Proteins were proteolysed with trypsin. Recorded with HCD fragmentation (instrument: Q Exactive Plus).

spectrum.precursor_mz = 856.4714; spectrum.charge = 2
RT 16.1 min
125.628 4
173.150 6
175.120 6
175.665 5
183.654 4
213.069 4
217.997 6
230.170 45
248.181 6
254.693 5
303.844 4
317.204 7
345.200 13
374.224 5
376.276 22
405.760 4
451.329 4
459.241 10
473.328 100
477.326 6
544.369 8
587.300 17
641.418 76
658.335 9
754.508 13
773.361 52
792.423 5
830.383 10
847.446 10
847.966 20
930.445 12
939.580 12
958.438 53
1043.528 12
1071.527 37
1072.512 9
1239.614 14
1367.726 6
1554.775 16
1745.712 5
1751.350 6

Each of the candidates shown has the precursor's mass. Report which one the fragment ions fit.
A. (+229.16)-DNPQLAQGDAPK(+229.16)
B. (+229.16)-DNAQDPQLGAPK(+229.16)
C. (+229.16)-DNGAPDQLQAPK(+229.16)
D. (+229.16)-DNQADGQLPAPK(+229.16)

Candidate D.

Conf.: confident, 99%
Fragment assignments:
y1 376.276
y2 473.328
y3 544.369
y4 641.418
y5 754.508
y7 939.580
b1 345.200
b2 459.241
b3 587.300
b4 658.335
b5 773.361
b6 830.383
b7 958.438
b8 1071.527
b10 1239.614
a1 317.204
a7 930.445
a8 1043.528
p-NH3++ 847.966
whole tag 230.170